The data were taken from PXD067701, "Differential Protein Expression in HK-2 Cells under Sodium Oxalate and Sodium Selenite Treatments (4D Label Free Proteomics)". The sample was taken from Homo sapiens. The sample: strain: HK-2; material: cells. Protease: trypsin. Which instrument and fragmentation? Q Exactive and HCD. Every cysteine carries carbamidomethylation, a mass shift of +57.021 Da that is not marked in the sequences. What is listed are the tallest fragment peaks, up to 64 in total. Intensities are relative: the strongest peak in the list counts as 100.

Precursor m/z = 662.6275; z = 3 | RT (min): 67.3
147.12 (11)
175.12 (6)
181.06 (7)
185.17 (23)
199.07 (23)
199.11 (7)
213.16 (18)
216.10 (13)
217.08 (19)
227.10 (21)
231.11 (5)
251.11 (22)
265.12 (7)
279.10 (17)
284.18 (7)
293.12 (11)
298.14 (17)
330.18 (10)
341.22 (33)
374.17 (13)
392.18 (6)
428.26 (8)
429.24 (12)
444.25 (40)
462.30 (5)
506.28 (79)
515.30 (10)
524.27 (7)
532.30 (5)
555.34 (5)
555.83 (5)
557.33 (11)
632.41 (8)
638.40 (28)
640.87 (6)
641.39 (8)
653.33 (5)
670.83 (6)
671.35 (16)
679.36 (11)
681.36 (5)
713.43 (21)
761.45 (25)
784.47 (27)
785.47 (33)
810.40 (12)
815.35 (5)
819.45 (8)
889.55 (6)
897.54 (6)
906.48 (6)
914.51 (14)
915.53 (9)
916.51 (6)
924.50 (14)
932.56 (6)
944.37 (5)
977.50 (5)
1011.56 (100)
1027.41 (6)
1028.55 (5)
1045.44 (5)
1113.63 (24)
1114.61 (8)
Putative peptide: SQMEHAMETMMFTFHK
Probability correct: 0.90
Modifications: none
Elemental formula: C85H128N22O25S4
Calculated monoisotopic mass: 1984.8304 Da
Share of listed intensity explained: 11%
Backbone bonds with an ion: 8 of 15
Protein match: Protein S100-A10 (S100A10, P60903)
Protein positions: 3-18
Species: Homo sapiens
Order taken from the database: S1-Q2, M3-E8, T13-F14
Peak identities: y1 at 147.12, y2 at 284.18, y4 at 532.30, y5 at 679.36, y6 at 810.40, b2 at 216.10, b8 at 944.37, b9 at 1045.44, b2-NH3 at 199.07, b9-H2O at 1027.41